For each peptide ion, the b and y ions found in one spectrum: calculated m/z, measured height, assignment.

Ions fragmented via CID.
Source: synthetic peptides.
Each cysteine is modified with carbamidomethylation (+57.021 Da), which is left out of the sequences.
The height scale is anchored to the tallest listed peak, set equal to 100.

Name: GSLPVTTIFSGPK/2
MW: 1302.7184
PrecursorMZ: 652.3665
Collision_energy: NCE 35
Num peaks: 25
244.166 2 y2
258.145 1 b3
301.187 5 y3
355.198 1 b4
375.213 1 y7(2+)
388.219 4 y4
454.266 4 b5
475.271 1 y9(2+)
523.798 100 y10(2+)
535.287 9 y5
555.314 5 b6
580.340 21 y11(2+)
623.856 20 y12(2+)
648.372 2 y6
656.361 1 b7
749.419 8 y7
769.445 4 b8
850.467 13 y8
916.514 2 b9
949.535 4 y9
1003.546 4 b10
1046.588 38 y10
1060.567 4 b11
1157.620 2 b12
1159.672 1 y11

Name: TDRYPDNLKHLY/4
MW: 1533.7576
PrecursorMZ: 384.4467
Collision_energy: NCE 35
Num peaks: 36
182.081 15 y1
187.095 2 b3(2+)
187.445 2 y4(3+)
217.082 3 b2
225.139 1 y5(3+)
263.154 1 y6(3+)
268.627 6 b4(2+)
295.165 6 y2
317.153 1 b5(2+)
333.847 8 y8(3+)
337.205 1 y5(2+)
368.521 8 b9(3+)
373.183 13 b3
374.667 3 b6(2+)
388.201 1 y9(3+)
394.227 4 y6(2+)
414.207 3 b10(3+)
432.224 2 y3
440.235 22 y10(3+)
451.740 14 y7(2+)
451.902 14 b11(3+)
478.577 100 y11(3+)
500.267 31 y8(2+)
536.246 2 b4
552.278 1 b9(2+)
560.319 1 y4
581.798 5 y9(2+)
620.807 2 b10(2+)
633.299 1 b5
673.403 1 y5
748.326 1 b6
787.446 1 y6
862.369 1 b7
902.473 1 y7
975.453 1 b8
1103.548 1 b9

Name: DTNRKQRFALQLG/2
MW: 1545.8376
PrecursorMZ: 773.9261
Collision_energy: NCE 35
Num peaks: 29
217.082 1 b2
317.182 1 y3
331.125 1 b3
372.193 2 b6(2+)
430.266 2 y4
450.244 1 b7(2+)
466.769 1 y8(2+)
487.226 3 b4
501.303 2 y5
559.297 2 b9(2+)
608.867 3 y10(2+)
615.321 6 b5
615.839 6 b10(2+)
648.372 4 y6
665.889 5 y11(2+)
679.868 14 b11(2+)
716.413 100 y12(2+)
736.410 22 b12(2+)
743.379 11 b6
804.473 3 y7
899.481 2 b7
932.531 4 y8
1046.549 1 b8
1060.626 10 y9
1117.586 1 b9
1216.727 1 y10
1230.670 1 b10
1330.770 1 y11
1358.729 1 b11

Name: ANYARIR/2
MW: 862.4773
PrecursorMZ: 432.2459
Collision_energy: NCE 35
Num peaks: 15
175.119 100 y1
186.087 50 b2
258.174 19 y4(2+)
288.203 46 y2
339.706 61 y5(2+)
345.190 23 b6(2+)
349.151 33 b3
396.727 72 y6(2+)
420.188 89 b4
444.304 13 y3
515.341 37 y4
576.289 70 b5
678.405 27 y5
689.373 56 b6
792.448 5 y6

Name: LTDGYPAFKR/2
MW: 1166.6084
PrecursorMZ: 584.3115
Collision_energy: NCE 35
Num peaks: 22
175.119 2 y1
215.139 3 b2
303.214 2 y2
309.690 8 y5(2+)
330.166 2 b3
387.187 3 b4
391.221 2 y6(2+)
419.732 20 y7(2+)
450.282 3 y3
477.246 31 y8(2+)
521.319 3 y4
527.769 26 y9(2+)
550.251 11 b5
618.372 100 y5
647.304 1 b6
718.341 1 b7
781.436 6 y6
838.457 17 y7
865.409 1 b8
953.484 25 y8
993.504 2 b9
1054.532 2 y9

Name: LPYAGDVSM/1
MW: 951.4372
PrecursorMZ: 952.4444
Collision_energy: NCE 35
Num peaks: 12
336.159 1 y3
374.207 7 b3
445.245 13 b4
451.186 1 y4
502.266 6 b5
508.207 2 y5
579.244 18 y6
617.293 63 b6
716.361 100 b7
742.308 14 y7
803.393 34 b8
839.360 27 y8

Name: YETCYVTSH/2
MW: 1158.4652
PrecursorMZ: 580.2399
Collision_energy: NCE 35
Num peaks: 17
222.116 1 y4(2+)
243.109 7 y2
293.113 42 b2
344.156 16 y3
394.161 10 b3
434.187 13 y7(2+)
443.225 11 y4
498.708 4 y8(2+)
554.192 9 b4
606.288 18 y5
717.255 3 b5
766.319 17 y6
816.323 8 b6
867.367 100 y7
917.371 2 b7
996.409 3 y8
1004.403 14 b8

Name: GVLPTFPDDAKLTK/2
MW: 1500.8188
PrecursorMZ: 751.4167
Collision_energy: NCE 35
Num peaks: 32
248.160 1 y2
270.181 1 b3
361.245 1 y3
367.234 1 b4
395.719 1 y7(2+)
444.245 1 y8(2+)
468.282 1 b5
489.340 1 y4
517.779 4 y9(2+)
560.377 3 y5
568.303 1 y10(2+)
571.298 1 b11(2+)
615.350 6 b6
616.830 100 y11(2+)
627.840 1 b12(2+)
673.372 23 y12(2+)
675.404 3 y6
678.364 1 b13(2+)
712.403 1 b7
722.906 1 y13(2+)
790.430 1 y7
827.430 1 b8
887.483 25 y8
942.457 1 b9
1013.494 1 b10
1034.552 5 y9
1135.599 2 y10
1141.589 1 b11
1232.652 16 y11
1254.673 1 b12
1345.736 1 y12
1355.721 1 b13

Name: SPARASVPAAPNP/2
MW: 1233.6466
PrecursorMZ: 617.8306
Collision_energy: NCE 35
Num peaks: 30
185.092 1 b2
230.114 1 y2
256.129 1 b3
327.166 36 y3
335.188 1 b7(2+)
398.203 6 y4
412.230 1 b4
419.233 1 b9(2+)
454.751 2 b10(2+)
469.241 1 y5
483.267 2 b5
490.270 1 y10(2+)
503.277 6 b11(2+)
525.788 1 y11(2+)
560.299 31 b12(2+)
566.293 85 y6
570.299 4 b6
574.315 2 y12(2+)
665.362 3 y7
669.368 100 b7
752.394 1 y8
766.421 1 b8
823.431 1 y9
837.458 7 b9
908.495 80 b10
979.532 1 y10
1005.548 1 b11
1050.569 1 y11
1119.591 4 b12
1147.622 1 y12

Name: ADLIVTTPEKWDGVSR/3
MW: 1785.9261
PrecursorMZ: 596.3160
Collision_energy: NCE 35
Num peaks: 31
175.119 1 y1
187.071 1 b2
262.151 1 y2
267.138 1 y5(2+)
300.155 9 b3
360.177 1 y6(2+)
361.219 1 y3
413.239 11 b4
418.241 8 y4
424.225 1 y7(2+)
512.308 8 b5
533.268 4 y5
537.272 5 y9(2+)
587.796 14 y10(2+)
613.356 3 b6
627.840 3 b11(2+)
638.320 32 y11(2+)
685.354 15 b12(2+)
687.854 100 y12(2+)
714.403 3 b7
719.347 2 y6
744.396 32 y13(2+)
763.398 1 b14(2+)
800.938 13 y14(2+)
806.914 1 b15(2+)
858.452 2 y15(2+)
940.499 1 b9
976.485 1 y8
1068.594 2 b10
1073.537 1 y9
1254.673 1 b11

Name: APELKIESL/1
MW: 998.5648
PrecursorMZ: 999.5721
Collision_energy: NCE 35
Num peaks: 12
298.140 4 b3
348.177 1 y3
411.224 21 b4
461.261 2 y4
539.319 26 b5
589.356 11 y5
652.403 67 b6
702.440 25 y6
781.445 100 b7
831.482 8 y7
868.477 72 b8
928.535 3 y8